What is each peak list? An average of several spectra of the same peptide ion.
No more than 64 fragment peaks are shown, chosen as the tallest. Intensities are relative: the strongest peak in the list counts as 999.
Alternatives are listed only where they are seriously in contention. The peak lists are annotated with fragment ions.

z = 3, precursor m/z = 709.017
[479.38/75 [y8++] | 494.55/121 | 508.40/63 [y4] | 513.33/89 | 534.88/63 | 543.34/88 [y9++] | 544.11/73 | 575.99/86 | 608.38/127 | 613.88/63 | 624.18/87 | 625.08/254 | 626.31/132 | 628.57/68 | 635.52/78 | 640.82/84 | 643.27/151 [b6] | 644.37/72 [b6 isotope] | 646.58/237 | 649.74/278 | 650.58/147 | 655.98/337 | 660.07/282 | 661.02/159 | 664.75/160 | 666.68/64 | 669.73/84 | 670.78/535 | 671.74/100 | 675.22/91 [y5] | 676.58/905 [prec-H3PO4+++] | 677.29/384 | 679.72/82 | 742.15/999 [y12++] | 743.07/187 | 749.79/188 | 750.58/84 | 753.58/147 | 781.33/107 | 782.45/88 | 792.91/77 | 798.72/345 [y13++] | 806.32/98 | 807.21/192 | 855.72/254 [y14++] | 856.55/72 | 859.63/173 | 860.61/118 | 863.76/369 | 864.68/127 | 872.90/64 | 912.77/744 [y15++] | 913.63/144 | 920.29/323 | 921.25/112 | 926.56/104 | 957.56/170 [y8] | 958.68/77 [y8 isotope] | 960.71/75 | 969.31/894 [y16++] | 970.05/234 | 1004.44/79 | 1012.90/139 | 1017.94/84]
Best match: TSLNNLSFYKPNAS(+79.97)VYVK
Estimated confidence: good
PTMs: phosphorylation on S14
Elemental formula: C94H146N23O31P
Monoisotopic mass: 2124.0293 Da
Share of listed intensity explained: 39%
Backbone bonds with an ion: 9 of 17
Order taken from the database: T1-S2, S7-Y9, P11-A13, V15-K18

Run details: Species of origin: Plasmodium falciparum. The method of fragmentation was CID. Fragments were measured at unit resolution, so match them within 0.5 m/z.